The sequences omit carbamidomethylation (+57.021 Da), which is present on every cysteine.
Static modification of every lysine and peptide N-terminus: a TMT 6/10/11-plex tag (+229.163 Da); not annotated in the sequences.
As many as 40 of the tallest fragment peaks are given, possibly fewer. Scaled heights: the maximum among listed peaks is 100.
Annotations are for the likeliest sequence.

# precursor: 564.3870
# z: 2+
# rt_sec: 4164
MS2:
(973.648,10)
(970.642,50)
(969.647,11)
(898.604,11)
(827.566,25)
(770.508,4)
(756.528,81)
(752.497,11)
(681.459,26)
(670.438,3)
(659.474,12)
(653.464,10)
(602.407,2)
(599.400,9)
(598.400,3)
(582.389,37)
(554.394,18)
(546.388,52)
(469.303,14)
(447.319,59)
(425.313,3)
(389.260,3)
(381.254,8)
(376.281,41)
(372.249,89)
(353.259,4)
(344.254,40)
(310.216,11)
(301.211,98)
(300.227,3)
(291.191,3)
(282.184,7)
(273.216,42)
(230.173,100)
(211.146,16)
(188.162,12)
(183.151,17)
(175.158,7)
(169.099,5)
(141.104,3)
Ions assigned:
* 141.104 = AP-CO internal
* 169.099 = AP internal
* 183.151 = PI-CO internal
* 211.146 = PI internal
* 230.173 = tag ion
* 273.216 = a1
* 282.184 = API internal
* 301.211 = b1
* 310.216 = PIV internal
* 344.254 = a2
* 372.249 = b2
* 376.281 = y1
* 381.254 = APIV internal
* 447.319 = y2
* 469.303 = b3
* 546.388 = y3
* 554.394 = a4
* 582.389 = b4
* 653.464 = a5
* 659.474 = y4
* 681.459 = b5
* 752.497 = b6
* 756.528 = y5
* 827.566 = y6
Suggested sequence: AAPIVAK
Estimated confidence: 0.99
Modified residues: only the fixed ones; Formula: C47[13C]8H96N10[15N]2O12; Theoretical neutral mass: 1126.7480 Da; Matched intensity: 86%; Backbone bonds with an ion: 6 of 6; Neutral mass: 1126.759 Da; Order not fixed by the main ion series: none

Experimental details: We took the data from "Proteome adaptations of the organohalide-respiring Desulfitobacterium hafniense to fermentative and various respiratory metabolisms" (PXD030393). Species: Desulfitobacterium hafniense DCB-2. Recorded for this sample: strain: DCB-2; material: cells; extract: OFF-Gel peptide fraction; fraction: 12. Proteolysis was carried out with trypsin. Tandem mass spectra were obtained on Orbitrap Fusion Lumos by means of HCD fragmentation.